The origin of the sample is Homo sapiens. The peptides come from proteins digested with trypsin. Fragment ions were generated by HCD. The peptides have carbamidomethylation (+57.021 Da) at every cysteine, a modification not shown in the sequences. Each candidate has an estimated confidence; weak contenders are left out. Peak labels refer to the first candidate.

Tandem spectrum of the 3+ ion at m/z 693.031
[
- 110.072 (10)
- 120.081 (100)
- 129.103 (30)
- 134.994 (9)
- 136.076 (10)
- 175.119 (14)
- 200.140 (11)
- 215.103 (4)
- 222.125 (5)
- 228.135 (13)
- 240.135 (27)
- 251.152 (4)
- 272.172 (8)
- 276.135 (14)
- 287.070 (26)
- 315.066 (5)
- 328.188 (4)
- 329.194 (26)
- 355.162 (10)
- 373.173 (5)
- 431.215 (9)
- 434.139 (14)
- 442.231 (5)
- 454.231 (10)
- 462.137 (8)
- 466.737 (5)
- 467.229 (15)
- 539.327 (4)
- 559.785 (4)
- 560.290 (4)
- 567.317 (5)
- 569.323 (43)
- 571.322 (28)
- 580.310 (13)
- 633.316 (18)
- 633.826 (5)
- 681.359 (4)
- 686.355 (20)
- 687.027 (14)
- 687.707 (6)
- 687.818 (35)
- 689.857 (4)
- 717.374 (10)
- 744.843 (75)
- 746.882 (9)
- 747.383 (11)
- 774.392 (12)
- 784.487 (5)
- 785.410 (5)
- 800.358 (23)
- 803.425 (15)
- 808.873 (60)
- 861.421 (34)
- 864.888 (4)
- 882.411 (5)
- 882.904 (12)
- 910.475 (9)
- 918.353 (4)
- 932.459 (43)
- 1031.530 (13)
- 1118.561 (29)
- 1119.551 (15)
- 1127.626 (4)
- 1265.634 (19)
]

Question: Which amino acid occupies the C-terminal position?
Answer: Arginine, written R.

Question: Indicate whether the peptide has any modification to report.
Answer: No, nothing to report.

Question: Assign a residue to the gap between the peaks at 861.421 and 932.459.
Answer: Delta = 71.038; match: alanine (A) (residue mass 71.037).

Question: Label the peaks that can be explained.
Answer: 120.081 (immonium F); 932.459 (y8); 861.421 (y7); 1118.561 (y10); 240.135 (b2-H2O); 1265.634 (y11); 633.316 (y11++); 467.229 (y3); 803.425 (y14++); 687.027 (precursor-H2O+++); 175.119 (y1); 228.135 (internal LN); 1031.530 (y9); 580.310 (y4); 774.392 (y6); 747.383 (y13++ isotope); 200.140 (internal LN-CO); 110.072 (immonium H); 454.231 (b4-H2O); 355.162 (b3-H2O); 717.374 (y5); 136.076 (immonium Y); 431.215 (y7++); 910.475 (y16++); 746.882 (y13++); 442.231 (internal DVLN); 567.317 (b5-H2O); 373.173 (b3); 466.737 (y8++); 215.103 (internal DV); 560.290 (y10++ isotope); 681.359 (b6-H2O); 689.857 (y12++); 251.152 (internal HL); 559.785 (y10++); 328.188 (internal DVL)

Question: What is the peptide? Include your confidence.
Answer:
#1 EKDVLNIFSVASGHLYER 0.99

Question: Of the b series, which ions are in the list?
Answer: b3.